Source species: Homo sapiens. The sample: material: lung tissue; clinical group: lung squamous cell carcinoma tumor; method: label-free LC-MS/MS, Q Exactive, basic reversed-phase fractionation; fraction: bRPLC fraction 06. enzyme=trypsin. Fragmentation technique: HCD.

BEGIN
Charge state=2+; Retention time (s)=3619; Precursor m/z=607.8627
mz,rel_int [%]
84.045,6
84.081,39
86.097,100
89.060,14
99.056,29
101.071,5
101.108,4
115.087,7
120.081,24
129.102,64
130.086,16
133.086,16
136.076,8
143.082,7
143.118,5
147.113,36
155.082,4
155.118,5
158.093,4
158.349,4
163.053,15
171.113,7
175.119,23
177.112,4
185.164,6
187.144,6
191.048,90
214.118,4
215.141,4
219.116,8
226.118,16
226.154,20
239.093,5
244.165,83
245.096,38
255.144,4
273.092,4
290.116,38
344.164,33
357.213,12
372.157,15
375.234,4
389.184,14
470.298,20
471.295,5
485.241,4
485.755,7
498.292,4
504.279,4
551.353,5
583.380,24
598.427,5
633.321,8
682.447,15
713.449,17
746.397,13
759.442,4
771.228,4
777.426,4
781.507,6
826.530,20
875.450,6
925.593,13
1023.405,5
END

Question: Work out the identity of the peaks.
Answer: 86.097 imm(L/I) | 191.048 b1 | 244.165 y2 | 129.102 y1-H2O | 84.081 imm(K-NH3) | 290.116 b2 | 147.113 y1 | 470.298 int. LDKL | 226.154 y2-H2O | 826.530 y7 | 713.449 y6 | 226.118 b2-CH4SO | 130.086 y1-NH3 | 163.053 a1 | 389.184 b3 | 925.593 y8 | 357.213 int. LDK | 598.427 y5 | 101.108 imm(K)

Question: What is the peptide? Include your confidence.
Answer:
1. (carb)-M(ox)VVLDKLLPK (high, 99%)

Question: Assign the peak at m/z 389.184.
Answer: At m/z 389.184 the ion is b3, which denotes the first 3 residues (MVV), charge 1+.

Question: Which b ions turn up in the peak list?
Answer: b1, b2 and b3.

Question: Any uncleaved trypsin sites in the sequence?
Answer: 1 (after K6).